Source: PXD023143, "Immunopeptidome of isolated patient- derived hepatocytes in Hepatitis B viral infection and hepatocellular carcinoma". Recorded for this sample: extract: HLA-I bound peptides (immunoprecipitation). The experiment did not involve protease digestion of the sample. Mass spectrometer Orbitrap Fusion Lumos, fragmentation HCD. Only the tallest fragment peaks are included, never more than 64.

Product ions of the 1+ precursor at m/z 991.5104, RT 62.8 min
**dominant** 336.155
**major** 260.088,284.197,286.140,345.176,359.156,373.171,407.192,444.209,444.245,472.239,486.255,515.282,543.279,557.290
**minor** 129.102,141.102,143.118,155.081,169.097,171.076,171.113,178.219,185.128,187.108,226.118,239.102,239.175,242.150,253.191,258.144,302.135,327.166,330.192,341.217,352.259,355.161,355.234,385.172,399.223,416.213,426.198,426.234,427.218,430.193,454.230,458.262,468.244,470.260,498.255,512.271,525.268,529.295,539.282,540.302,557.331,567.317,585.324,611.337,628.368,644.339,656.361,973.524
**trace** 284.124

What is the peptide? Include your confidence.
- VSDGIIAPGY [99%]

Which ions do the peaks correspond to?
m/z 187.108: b2
m/z 226.118: APG internal
m/z 239.102: y2
m/z 260.088: SDG internal
m/z 284.197: GII internal
m/z 286.140: DGI internal
m/z 302.135: b3
m/z 336.155: y3
m/z 355.234: GIIA internal
m/z 359.156: b4
m/z 373.171: SDGI internal
m/z 399.223: DGII internal
m/z 407.192: y4
m/z 444.245: a5
m/z 454.230: b5-H2O
m/z 472.239: b5
m/z 557.331: a6
m/z 567.317: b6-H2O
m/z 585.324: b6
m/z 628.368: a7
m/z 656.361: b7

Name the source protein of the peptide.
Bifunctional purine biosynthesis protein ATIC (ATIC, P31939), residues 337 to 346.

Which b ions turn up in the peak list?
b2, b3, b4, b5, b6 and b7.

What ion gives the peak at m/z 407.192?
m/z: 407.192 | Ion: y4 | Description: the last 4 residues (APGY), charge 1+

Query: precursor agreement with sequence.
By calculation the m/z is 991.5095, which means an error of +0.9 ppm.